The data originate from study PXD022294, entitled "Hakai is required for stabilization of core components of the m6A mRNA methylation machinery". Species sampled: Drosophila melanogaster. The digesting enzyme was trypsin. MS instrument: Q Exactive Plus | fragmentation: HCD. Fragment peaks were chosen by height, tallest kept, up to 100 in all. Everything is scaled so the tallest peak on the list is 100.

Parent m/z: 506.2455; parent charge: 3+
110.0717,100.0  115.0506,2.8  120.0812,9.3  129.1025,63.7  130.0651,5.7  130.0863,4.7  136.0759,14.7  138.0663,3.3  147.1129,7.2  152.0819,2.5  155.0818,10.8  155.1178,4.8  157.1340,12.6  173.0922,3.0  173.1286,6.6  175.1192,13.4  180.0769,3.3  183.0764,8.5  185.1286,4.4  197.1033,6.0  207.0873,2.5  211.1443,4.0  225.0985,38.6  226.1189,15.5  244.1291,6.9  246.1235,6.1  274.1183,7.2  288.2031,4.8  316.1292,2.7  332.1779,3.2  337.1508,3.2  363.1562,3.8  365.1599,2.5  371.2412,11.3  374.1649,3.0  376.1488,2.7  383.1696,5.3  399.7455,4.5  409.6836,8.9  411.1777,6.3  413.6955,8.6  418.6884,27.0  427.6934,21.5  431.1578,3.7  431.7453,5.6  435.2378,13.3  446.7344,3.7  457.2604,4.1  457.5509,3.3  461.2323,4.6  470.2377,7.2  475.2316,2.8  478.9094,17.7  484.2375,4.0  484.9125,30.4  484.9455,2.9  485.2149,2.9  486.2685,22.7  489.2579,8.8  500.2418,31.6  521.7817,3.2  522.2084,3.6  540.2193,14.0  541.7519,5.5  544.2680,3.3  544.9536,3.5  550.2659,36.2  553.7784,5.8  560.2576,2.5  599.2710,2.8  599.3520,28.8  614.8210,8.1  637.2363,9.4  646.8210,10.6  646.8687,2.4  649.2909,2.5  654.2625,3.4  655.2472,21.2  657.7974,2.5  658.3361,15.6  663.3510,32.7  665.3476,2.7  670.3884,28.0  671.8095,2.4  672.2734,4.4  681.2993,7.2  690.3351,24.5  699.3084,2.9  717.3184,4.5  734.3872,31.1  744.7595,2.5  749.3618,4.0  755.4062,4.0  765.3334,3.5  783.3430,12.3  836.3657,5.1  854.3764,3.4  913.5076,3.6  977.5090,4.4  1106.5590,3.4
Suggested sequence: HSWEDKAIDM(+15.99)LR [0.99]
Molecular formula: C65H101N19O21S; Calculated monoisotopic mass: 1515.7140 Da; Precursor error: +0.4 ppm; Share of listed intensity explained: 71%; Bonds covered: 11 of 11; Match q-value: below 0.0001
Peak assignments: Imm-H = 110.0717; int. AI-CO = 157.1340; y1 = 175.1192; int. AI = 185.1286; a2 = 197.1033; b2-H2O = 207.0873; b2 = 225.0985; int. DK = 244.1291; int. SW-CO = 246.1235; int. SW = 274.1183; y2 = 288.2031; int. WE = 316.1292; y5^2 = 332.1779; y3-CH4SO = 371.2412; b6-H2O^2 = 383.1696; y7-CH4SO^2 = 399.7455; b3 = 411.1777; b7-H2O^2 = 418.6884; b7^2 = 427.6934; int. WED = 431.1578; y7^2 = 431.7453; y3 = 435.2378; y8-CH4SO^2 = 457.2604; b8-H2O^2 = 475.2316; b8^2 = 484.2375; precursor-CH4SO^3 = 484.9125; y4-CH4SO = 486.2685; y8^2 = 489.2579; precursor-H2O^3 = 500.2418; y9-CH4SO^2 = 521.7817; b4-H2O = 522.2084; b4 = 540.2193; b9^2 = 541.7519; y4 = 550.2659; y9^2 = 553.7784; y5-CH4SO = 599.3520; y10-CH4SO^2 = 614.8210; b5-H2O = 637.2363; y10^2 = 646.8210; b5 = 655.2472; y11-CH4SO^2 = 658.3361; y5 = 663.3510; y6-CH4SO = 670.3884; b11^2 = 671.8095; y11^2 = 690.3351; y6 = 734.3872; b6-H2O = 765.3334; b6 = 783.3430; b7-H2O = 836.3657; b7 = 854.3764; y8-CH4SO = 913.5076; y8 = 977.5090; y9 = 1106.5590